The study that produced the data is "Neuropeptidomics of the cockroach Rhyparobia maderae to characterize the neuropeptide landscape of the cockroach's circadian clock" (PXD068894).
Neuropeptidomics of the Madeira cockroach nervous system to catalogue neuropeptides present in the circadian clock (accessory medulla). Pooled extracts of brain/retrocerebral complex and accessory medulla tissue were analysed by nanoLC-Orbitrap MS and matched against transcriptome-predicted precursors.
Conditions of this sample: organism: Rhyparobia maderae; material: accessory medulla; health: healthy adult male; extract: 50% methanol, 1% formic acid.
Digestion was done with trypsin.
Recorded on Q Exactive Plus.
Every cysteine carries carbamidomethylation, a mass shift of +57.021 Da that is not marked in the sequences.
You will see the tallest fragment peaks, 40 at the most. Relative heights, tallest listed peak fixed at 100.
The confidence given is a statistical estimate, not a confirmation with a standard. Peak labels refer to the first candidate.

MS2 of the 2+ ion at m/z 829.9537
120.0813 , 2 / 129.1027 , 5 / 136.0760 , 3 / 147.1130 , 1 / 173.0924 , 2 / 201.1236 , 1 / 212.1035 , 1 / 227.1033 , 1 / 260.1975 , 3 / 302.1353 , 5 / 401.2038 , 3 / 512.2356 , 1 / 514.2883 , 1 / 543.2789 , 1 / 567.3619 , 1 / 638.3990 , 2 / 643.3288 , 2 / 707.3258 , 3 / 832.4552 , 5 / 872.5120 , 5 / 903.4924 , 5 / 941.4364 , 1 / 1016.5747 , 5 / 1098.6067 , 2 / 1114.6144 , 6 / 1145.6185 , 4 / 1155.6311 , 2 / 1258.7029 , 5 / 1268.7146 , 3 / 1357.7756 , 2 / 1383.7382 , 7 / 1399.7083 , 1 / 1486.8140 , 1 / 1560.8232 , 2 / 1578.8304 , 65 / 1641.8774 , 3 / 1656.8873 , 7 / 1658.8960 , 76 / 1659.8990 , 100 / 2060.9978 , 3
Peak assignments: 1659.90 -> precursor iso1, 1658.90 -> precursor, 129.10 -> y1-H2O, 1258.70 -> y12, 302.14 -> b3, 903.49 -> y9, 832.46 -> y8, 1016.57 -> y10, 1145.62 -> y11, 401.20 -> b4, 260.20 -> y2, 173.09 -> b2, 1357.78 -> y13, 643.33 -> b6, 1486.81 -> y14, 514.29 -> b5, 147.11 -> y1, 1399.71 -> b14
Interpretation: TAEVLELAGNASKDLK (probable, 90%)
PTMs: none
Calculated mass: 1657.8887 Da
Precursor mass error: +2.5 ppm
Neutral mass: 1657.893 Da
Specificity: one end was not made by the enzyme
Residues whose order the peaks leave open: T1-A2, G9-D14